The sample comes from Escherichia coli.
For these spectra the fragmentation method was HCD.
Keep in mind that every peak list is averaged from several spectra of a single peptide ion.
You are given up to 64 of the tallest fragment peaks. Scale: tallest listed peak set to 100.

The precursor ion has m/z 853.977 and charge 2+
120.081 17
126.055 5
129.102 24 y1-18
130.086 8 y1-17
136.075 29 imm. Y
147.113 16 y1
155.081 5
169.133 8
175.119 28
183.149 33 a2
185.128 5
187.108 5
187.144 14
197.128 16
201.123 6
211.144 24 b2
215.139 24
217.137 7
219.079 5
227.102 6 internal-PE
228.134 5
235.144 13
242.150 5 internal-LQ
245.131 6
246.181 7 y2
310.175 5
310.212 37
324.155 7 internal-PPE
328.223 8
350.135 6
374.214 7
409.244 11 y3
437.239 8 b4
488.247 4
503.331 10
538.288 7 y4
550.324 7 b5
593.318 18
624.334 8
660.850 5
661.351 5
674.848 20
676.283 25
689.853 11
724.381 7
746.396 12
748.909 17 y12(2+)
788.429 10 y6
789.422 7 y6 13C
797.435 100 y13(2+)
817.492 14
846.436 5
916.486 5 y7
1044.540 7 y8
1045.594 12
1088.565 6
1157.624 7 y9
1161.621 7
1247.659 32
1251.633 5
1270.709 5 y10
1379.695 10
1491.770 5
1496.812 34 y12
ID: IPPELLQQHLEYVK
Certainty: secure, 99%
Modifications: none | Molecular formula: C80H127N19O22 | Monoisotopic mass: 1705.9403 Da | Intensity explained: 46% | Bonds covered: 11 of 13 | From protein: Uncharacterized protein YhiI (yhiI, P37626) | Protein's organism: Escherichia coli | Order taken from the database: P3-E4, H9-L10